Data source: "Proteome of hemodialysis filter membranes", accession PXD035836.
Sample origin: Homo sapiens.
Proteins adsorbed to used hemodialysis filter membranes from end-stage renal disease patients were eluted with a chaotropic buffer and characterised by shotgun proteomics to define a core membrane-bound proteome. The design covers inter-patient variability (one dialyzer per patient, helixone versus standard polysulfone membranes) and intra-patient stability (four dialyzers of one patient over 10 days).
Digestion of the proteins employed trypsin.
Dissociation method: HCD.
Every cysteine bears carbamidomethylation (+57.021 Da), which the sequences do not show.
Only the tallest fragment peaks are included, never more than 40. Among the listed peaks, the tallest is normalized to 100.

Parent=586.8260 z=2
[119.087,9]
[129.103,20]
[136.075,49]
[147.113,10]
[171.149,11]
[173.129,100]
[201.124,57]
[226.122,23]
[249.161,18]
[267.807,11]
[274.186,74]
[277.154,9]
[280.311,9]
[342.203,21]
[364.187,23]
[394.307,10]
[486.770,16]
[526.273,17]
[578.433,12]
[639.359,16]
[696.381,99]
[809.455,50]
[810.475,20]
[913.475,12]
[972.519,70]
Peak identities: 274.186 [y2 +VR] | 526.273 [y4 +HD] | 639.359 [y5 +L] | 696.381 [y6 +G] | 809.455 [y7 +L] | 972.519 [y8 +Y] | 486.770 [y8++] | 201.124 [b2 +TV] | 364.187 [b3 +Y] | 173.129 [a2] | 249.161 [int YL-CO] | 277.154 [int YL] | 136.075 [imm(Y)]
Top candidate: TVYLGLHDVR
Probability: 99%
Calculated mass: 1171.6350 Da
Error: +2.1 ppm
Matched intensity: 78%
Bonds covered: 6 of 9
From protein: Isoform 2 of Mannan-binding lectin serine protease 1 (MASP1, P48740-2)
Organism: Homo sapiens
Precursor neutral mass: 1171.637 Da
Cleavage: one end was not made by the enzyme